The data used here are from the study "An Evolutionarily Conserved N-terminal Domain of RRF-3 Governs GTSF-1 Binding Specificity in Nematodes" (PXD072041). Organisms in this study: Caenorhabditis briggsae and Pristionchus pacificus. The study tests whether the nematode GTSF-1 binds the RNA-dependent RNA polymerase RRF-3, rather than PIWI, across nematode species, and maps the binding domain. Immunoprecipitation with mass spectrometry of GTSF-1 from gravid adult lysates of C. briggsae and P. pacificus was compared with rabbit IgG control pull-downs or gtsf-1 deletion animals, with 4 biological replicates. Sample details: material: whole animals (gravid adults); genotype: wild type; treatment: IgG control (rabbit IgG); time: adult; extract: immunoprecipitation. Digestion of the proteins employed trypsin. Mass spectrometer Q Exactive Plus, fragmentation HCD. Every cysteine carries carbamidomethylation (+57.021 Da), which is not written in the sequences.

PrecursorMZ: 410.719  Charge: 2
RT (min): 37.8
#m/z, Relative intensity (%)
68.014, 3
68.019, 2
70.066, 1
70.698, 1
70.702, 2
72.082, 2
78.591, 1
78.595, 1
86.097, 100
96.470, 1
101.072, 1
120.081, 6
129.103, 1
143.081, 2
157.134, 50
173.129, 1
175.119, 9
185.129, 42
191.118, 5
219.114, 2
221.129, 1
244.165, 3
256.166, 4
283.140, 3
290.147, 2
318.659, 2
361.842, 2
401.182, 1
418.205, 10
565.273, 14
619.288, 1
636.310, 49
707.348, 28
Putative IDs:
1. LAAFQDR (prob. 99%)
Modified residues: none; Molecular formula: C36H57N11O11; Explained intensity: 93%; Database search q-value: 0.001; From protein: Lam-3 (WBGene00109058, A0A2A6BM23); Protein positions: 1892-1898; Species: Pristionchus pacificus; Measured neutral mass: 819.423 Da
Peaks accounted for: {"y1": 175.119, "y2": 290.147, "y3": 418.205, "y4": 565.273, "y4(2+)": 283.140, "y5": 636.310, "y5(2+)": 318.659, "y6": 707.348, "b2": 185.129, "b3": 256.166, "y3-17": 401.182, "y5-17": 619.288, "a2": 157.134, "internal AA": 143.081, "internal AF-28": 191.118, "internal AF": 219.114, "imm L/I": 86.097, "imm Q": 101.072, "imm F": 120.081}